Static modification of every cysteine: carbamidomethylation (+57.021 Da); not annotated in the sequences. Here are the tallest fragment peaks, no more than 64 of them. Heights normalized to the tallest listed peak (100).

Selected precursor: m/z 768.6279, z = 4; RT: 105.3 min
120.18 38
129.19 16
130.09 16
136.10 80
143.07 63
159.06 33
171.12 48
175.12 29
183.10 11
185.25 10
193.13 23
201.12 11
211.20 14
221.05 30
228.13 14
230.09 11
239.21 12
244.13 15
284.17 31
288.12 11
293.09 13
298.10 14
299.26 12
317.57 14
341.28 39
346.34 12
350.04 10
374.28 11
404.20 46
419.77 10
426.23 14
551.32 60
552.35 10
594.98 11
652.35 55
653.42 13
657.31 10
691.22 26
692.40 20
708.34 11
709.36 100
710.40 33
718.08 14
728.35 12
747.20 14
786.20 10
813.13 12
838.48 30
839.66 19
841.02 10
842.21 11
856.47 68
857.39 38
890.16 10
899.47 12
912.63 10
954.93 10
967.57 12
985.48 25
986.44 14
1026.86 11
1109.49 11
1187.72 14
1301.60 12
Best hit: AVLGLGTGWFELEHDQLGYEFGTFTQR
Probability: 90%
Mods: none
Molecular formula: C142H203N35O42
Calculated mass: 3070.4825 Da
Matched intensity: 62%
Residues whose order the peaks leave open: A1-V2, L5-W9, F10-Y19, T25-Q26
Ion assignments:
y1	175.12
y3	404.20
y4	551.32
y5	652.35
y6	709.36
y7	856.47
y8	985.48
y18++	1109.49
b2	171.12
b3	284.17
b4	341.28
y11-NH3	1301.60
y14-H2O++	841.02
a2	143.07
y7-H2O or b9-NH3	838.48
immonium F	120.18
immonium Y	136.10
immonium W	159.06
y4 isotope	552.35
y5 isotope	653.42
y6 isotope	710.40
y7 isotope	857.39
y8 isotope	986.44

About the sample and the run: Sample origin: Mycolicibacterium smegmatis. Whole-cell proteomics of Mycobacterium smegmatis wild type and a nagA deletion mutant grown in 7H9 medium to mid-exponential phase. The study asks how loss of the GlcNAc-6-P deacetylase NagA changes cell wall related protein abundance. Sample conditions: material: whole cells; medium: Middlebrook 7H9; time: mid-exponential phase (OD600 0.8); genotype: nagA deletion mutant. The protein sample was treated with trypsin for digestion. What were the spectra measured on? Orbitrap Fusion. Fragment m/z values are accurate only to about 0.5.